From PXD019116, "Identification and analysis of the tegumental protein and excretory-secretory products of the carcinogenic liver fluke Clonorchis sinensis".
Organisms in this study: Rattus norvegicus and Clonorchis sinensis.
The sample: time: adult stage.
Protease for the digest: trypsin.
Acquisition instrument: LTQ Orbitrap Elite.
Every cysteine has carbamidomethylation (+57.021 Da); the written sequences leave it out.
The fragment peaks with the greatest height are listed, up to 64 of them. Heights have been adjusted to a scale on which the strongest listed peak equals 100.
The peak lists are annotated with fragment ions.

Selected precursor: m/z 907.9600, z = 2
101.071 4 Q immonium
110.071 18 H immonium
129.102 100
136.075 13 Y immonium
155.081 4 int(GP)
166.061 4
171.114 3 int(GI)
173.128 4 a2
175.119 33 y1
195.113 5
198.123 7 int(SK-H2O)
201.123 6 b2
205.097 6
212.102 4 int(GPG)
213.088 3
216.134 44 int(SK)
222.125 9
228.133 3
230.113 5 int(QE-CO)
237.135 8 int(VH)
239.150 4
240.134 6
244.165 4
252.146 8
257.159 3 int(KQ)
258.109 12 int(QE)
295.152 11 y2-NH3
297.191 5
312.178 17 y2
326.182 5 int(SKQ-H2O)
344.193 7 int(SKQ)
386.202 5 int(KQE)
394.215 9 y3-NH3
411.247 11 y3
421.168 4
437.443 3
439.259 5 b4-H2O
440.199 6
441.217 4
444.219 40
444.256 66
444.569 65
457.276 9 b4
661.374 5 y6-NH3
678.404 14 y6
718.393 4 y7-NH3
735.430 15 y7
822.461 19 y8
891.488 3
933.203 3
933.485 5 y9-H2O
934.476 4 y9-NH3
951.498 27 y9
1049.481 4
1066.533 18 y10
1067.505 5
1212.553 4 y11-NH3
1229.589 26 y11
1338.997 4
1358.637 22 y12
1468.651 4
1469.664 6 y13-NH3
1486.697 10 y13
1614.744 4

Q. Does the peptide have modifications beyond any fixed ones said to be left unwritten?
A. None.

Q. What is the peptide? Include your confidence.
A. ISKQEYDESGPGIVHR [firm, 99%]

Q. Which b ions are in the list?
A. b2 and b4.